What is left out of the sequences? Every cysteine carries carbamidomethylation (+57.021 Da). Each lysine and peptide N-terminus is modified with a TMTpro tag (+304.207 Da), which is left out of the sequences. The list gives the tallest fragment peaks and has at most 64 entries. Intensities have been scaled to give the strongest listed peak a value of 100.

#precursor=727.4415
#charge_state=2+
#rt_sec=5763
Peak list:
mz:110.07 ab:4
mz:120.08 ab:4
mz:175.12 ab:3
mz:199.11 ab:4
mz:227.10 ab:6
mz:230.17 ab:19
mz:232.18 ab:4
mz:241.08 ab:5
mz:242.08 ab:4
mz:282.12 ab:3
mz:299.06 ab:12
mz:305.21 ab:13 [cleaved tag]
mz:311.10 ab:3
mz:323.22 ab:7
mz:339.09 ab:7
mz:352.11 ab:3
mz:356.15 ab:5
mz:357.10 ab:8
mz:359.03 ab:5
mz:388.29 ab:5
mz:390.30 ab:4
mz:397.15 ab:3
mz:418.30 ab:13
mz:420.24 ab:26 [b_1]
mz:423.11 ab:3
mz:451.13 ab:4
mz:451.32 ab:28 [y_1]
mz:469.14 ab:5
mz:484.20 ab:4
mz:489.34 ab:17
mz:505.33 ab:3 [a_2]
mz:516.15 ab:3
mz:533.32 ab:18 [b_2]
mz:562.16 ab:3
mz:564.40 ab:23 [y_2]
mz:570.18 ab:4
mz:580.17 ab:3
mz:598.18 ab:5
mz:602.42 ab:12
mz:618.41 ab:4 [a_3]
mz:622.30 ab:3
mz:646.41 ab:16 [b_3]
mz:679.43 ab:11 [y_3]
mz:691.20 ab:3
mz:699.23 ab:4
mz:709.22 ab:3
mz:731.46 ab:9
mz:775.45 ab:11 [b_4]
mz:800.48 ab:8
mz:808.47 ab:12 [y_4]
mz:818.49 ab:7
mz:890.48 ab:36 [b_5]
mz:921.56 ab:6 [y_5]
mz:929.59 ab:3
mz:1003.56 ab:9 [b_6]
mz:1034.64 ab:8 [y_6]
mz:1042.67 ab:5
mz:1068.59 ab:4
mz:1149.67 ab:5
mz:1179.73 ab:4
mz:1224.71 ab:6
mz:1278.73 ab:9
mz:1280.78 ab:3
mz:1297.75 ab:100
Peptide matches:
  DLIEDLK (confidence 0.99)
Mods: only the fixed ones | Chemical formula: C53[13C]14H114N10[15N]4O20 | Precursor mass error: -0.0 ppm | Bond coverage: 6 of 6 | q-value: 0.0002 | Measured neutral mass: 1452.868 Da | Order not shown by the fragments: none

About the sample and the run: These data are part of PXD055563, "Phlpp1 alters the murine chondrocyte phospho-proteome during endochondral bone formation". Sample species: Mus musculus. The sample: material: chondrocytes; extract: phosphopeptide enriched (Fe-NTA); fraction: 11. The digestion used trypsin. The measurements were made on Orbitrap Fusion Lumos.